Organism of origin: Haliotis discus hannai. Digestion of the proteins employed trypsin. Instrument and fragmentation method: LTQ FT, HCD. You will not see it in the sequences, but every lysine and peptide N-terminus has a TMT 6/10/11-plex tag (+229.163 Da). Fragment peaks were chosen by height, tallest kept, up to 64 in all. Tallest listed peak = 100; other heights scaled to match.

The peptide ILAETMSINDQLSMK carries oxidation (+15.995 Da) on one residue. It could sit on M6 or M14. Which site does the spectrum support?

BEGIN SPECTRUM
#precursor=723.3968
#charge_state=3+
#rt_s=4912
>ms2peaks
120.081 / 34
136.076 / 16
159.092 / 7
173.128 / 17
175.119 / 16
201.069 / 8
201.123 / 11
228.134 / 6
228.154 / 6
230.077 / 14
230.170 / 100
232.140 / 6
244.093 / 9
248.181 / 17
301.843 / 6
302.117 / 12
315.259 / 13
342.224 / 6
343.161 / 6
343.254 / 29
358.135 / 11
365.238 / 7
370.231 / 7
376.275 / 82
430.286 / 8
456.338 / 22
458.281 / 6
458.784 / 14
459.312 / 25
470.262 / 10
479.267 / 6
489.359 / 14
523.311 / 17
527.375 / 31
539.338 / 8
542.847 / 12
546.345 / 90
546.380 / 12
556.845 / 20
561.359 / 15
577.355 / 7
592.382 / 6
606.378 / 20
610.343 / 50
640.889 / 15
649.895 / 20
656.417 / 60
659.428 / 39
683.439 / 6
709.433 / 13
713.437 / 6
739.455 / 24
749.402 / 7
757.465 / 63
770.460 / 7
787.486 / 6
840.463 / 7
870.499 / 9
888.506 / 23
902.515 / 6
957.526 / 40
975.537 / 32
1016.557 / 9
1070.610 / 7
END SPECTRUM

M14 accounts for y3 at 610.343, b6 at 888.506 and b7 at 975.537, which M6 cannot do. Localized to M14: ILAETMSINDQLSM[+15.9949]K.

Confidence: very high
Interpreted peaks: internal SI-CO = 173.128, internal SI = 201.123, internal IN = 228.134, internal ND = 230.077, tag ion = 230.170, internal DQ = 244.093, a1 = 315.259, internal IND = 343.161, b1 = 343.254, internal NDQ = 358.135, y1 = 376.275, b2 = 456.338, y2-CH4SO = 459.312, y2 = 523.311, b3 = 527.375, y3-CH4SO = 546.345, y3 = 610.343, b4 = 656.417, y4-CH4SO = 659.428, b5-H2O = 739.455, b5 = 757.465, y5-CH4SO = 787.486, b6-H2O = 870.499, b6 = 888.506, y6-CH4SO = 902.515, b7-H2O = 957.526, b7 = 975.537, y7-CH4SO = 1016.557, b8-H2O = 1070.610